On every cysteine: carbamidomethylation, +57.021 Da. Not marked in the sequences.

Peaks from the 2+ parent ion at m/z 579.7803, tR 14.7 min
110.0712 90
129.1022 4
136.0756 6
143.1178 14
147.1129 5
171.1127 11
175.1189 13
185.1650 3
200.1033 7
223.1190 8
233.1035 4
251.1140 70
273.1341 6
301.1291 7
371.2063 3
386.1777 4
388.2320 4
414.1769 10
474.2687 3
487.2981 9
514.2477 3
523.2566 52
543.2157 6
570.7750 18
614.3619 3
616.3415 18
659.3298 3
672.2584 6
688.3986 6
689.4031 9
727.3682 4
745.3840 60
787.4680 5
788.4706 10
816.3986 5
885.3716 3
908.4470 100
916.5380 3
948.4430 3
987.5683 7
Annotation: {"175.12": "y1", "388.23": "y3", "487.30": "y4", "616.34": "y5", "745.38": "y6", "908.45": "y7", "523.26": "y8++", "251.11": "b2", "414.18": "b3", "543.22": "b4", "672.26": "b5", "885.37": "b7", "371.21": "y3-NH3", "727.37": "y6-H2O", "514.25": "y8-H2O++", "233.10": "b2-H2O", "223.12": "a2", "386.18": "a3", "570.78": "precursor-H2O++", "273.13": "internal-HY-CO", "301.13": "internal-HY", "110.07": "immonium H", "136.08": "immonium Y"}
Candidates:
  [Acetyl]-AHYEEVNVR | 99%
Modifications: acetylation on the N-terminus
Chemical formula: C50H75N15O17
Calculated monoisotopic mass: 1157.5465 Da
Precursor mass error: -0.4 ppm
Observed mass: 1157.546 Da
Residues whose order the peaks leave open: none

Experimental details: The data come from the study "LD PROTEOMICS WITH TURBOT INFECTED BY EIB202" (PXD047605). Organism(s): Scophthalmus maximus. Sample conditions: material: liver lipid droplets; time: 48 hours post-injection; treatment: PBS injection (control). Peptides were generated by digestion with trypsin. The mass spectrometer used was Q Exactive HF, with HCD as the fragmentation method.